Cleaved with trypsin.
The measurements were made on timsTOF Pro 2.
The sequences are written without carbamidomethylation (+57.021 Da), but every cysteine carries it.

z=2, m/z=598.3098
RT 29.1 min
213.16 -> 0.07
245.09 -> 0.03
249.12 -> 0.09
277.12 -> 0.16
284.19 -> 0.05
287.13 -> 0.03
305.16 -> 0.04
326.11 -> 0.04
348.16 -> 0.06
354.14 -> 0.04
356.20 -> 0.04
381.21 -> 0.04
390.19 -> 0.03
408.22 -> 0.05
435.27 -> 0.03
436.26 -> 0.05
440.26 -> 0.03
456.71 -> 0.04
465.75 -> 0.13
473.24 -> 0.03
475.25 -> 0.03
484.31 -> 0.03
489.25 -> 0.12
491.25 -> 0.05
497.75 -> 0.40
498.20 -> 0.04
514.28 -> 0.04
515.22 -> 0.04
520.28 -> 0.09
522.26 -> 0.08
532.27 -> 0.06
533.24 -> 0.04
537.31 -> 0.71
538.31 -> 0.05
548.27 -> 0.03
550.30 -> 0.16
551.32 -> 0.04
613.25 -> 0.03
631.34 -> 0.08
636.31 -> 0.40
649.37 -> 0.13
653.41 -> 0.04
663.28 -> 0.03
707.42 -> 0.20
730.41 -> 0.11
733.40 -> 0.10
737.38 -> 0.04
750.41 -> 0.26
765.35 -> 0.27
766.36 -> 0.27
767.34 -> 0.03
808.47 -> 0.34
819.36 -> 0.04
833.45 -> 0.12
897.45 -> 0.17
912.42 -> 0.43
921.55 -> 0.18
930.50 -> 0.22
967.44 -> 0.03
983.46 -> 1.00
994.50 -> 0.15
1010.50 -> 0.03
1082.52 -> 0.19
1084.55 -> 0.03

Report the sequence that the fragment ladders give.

The precursor sits at m/z 598.3098 with charge 2+, so the neutral mass is 1194.605 Da.

Here is the y series, read from the C-terminus and starting from water plus a proton (19.018):
y ion 522.26: +503.24 = a stretch that the mass alone does not identify
y ion 636.31: +114.05 = N
y ion 765.35: +129.04 = E
y ion 912.42: +147.07 = F
y ion 983.46: +71.04 = A
y ion 1082.52: +99.06 = V
Beyond the last y ion, up to the whole peptide (MH+): 113.09 = L/I

b ions, from the N-terminus, starting at a proton (1.007):
b2 213.16: +212.15 = a mass that would fit L/I + V
b3 284.19: +71.03 = A

These singly charged ions give only part of the sequence: LVAFEN<503.24>. Read L as L or I.

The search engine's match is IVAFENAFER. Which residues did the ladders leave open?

AFER accounts for the 503.24 gap (calc. 503.249).
Calculated mass 1194.603 Da; observed 1194.605 Da.

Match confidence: very high
Fragment annotation: 983.46 = y8; 912.42 = y7; 636.31 = y5; 765.35 = y6; 1082.52 = y9; 522.26 = y4; 213.16 = b2; 348.16 = int(AFE); 284.19 = b3; 456.71 = y7++; 287.13 = y2-NH3
Probable second peptide in the scan: SIPM[Oxidation]TVDFIR, 2+, precursor 597.81. Ions: 435.27 = y3; 550.30 = y4; 649.37 = y5; 750.41 = y6; 897.45 = y7; 994.50 = y8